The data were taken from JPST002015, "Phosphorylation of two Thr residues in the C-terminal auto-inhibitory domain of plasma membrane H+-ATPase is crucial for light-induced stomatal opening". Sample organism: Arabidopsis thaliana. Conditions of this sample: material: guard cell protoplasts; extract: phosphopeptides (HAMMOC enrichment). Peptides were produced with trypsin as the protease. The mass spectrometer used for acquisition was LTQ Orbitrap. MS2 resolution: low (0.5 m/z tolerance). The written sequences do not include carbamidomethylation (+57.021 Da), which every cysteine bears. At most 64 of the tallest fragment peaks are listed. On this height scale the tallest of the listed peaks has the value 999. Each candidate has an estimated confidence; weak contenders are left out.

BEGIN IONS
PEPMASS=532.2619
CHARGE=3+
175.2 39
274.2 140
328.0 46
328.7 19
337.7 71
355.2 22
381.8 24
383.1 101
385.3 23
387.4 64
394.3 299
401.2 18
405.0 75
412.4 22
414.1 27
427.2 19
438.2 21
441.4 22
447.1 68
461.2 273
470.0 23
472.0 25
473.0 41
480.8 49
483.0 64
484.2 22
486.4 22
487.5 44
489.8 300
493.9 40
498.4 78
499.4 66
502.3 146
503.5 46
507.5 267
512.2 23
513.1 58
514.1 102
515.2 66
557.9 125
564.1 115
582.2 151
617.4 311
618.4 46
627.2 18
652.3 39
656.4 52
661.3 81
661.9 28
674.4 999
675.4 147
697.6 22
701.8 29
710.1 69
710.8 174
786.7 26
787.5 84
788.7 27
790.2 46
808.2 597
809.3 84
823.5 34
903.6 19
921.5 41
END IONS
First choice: SIS[+79.9663]ITPEIGDDIVR 50% / S[+79.9663]ISITPEIGDDIVR 35% / SISIT[+79.9663]PEIGDDIVR 10%
These differ only in where the modification sits.
Neutral mass: 1593.764 Da
Fragment matches for the leading candidate: y1 175.2; y2 274.2; y6 2+ 337.7; y3 387.4; y7 2+ 394.3; b8-H3PO4 2+ 412.4; b8 2+ 461.2; b9 2+ 489.8; y4 502.3; y4 13C 503.5; y9 2+ 507.5; y10 2+ 557.9; b5 582.2; y5 617.4; y5 13C 618.4; y6-H2O 656.4; b12 2+ or b6-H2O 661.3; y6 674.4; y6 13C 675.4; b13 2+ 710.8; y7 787.5; y7 13C 788.7; b7 808.2; b7 13C 809.3; b8-H3PO4 823.5; b8 921.5